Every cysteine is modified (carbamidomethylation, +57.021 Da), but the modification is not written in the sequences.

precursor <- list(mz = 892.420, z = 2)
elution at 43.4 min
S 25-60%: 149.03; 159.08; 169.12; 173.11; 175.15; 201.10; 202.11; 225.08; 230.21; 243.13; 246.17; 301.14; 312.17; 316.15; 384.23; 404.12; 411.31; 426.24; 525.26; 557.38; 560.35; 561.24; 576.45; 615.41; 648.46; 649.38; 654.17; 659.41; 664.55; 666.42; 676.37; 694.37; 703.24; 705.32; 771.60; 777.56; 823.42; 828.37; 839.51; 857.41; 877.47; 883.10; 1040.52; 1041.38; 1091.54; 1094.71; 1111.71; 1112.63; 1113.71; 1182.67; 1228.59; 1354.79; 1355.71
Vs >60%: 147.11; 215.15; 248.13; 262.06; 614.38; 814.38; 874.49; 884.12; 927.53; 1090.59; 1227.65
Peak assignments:
147.11 y1
215.15 a2
225.08 b2-H2O
230.21 y2-H2O
243.13 b2
248.13 y2
312.17 b3-H2O
411.31 y3
426.24 b4-H2O
525.26 y4
557.38 b5
614.38 y9^2
666.42 a6
676.37 b6-H2O
694.37 b6
771.60 y12^2
814.38 y6
839.51 b7-H2O
857.41 b7
927.53 y7
1090.59 y8
1091.54 y8 isotope
1227.65 y9
1228.59 y9 isotope
Peptide matches:
* ELSNLHYLCENYTK [near certain, 99%]
Mods: only the fixed ones | Chemical formula: C78H118N20O26S | Intensity explained: 43% | Order not fixed by the main ion series: E1-L2, S3-L5, C9-E10

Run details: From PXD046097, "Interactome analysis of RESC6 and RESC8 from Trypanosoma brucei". The sample is from Trypanosoma brucei. Conditions of this sample: strain: procyclic form 29-13; material: mitochondrial extract; extract: streptavidin pulldown of biotinylated proteins; genotype: RESC8-TurboID, RESC14 RNAi. Peptides were produced with trypsin as the protease. How were the spectra acquired? On Orbitrap Fusion Lumos, using HCD. Expect fragment mass errors of up to 0.5 m/z.